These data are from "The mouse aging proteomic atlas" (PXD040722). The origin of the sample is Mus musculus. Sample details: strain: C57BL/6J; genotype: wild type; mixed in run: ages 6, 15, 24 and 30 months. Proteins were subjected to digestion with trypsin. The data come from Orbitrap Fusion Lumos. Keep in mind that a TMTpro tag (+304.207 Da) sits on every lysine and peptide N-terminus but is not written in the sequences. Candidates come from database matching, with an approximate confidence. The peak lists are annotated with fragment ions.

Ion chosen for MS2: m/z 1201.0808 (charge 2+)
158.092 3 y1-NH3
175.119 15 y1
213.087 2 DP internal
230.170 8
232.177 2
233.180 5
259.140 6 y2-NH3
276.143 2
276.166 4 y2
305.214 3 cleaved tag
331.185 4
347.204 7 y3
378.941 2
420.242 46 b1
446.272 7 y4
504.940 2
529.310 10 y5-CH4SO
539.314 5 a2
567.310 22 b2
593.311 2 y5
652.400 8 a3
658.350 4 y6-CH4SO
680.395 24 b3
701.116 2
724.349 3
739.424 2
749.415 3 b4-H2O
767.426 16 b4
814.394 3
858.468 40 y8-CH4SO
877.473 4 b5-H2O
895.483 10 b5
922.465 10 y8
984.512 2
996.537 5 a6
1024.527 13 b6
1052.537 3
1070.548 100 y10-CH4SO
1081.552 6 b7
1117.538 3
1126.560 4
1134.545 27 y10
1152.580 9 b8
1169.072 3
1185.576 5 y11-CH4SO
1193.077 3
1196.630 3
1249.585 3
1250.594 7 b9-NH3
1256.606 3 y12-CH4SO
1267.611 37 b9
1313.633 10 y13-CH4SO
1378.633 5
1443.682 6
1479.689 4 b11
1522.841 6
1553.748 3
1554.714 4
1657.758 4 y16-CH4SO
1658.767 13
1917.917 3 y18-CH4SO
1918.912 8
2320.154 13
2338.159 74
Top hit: DFLSQEGADPDSIEM(+15.99)VATR
P(correct): 99%
Theoretical neutral mass: 2400.1440 Da
Mass error: +1.3 ppm
Share of listed intensity explained: 71%
Bonds covered: 15 of 18
Observed mass: 2400.147 Da